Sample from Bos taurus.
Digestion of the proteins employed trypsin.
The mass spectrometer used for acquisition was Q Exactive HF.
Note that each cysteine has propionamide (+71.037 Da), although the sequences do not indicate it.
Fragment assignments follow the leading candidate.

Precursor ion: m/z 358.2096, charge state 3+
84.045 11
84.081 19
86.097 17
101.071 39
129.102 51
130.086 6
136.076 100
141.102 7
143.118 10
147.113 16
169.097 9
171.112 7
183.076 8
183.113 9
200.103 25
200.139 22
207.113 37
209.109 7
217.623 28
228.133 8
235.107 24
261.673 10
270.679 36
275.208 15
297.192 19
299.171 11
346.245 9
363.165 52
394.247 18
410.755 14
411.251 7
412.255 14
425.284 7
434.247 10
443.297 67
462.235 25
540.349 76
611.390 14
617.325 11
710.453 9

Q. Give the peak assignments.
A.
84.045,Imm-Q-NH3
84.081,Imm-K-NH3
101.071,Imm-Q
129.102,y1-H2O
130.086,y1-NH3
136.076,Imm-Y
141.102,internal AP-CO
143.118,internal VA-CO
147.113,y1
169.097,internal AP
171.112,internal VA
200.103,internal AQ
200.139,internal AK
207.113,a2
228.133,internal QV
235.107,b2
270.679,y5(2+)
275.208,y2
297.192,internal PAK
299.171,internal AQV
346.245,y3
363.165,b3
394.247,internal PPAK
411.251,y8-NH3(2+)
425.284,y4-H2O
443.297,y4
462.235,b4
540.349,y5
611.390,y6
710.453,y7

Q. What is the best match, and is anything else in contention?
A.
* YAQVAPPAKK (0.99)

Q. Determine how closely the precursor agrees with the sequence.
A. Compared with the calculated m/z (358.2098), the error amounts to -0.7 ppm.

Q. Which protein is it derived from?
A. N-acylglucosamine 2-epimerase (RENBP, Q2KIS1), residues 94 to 103.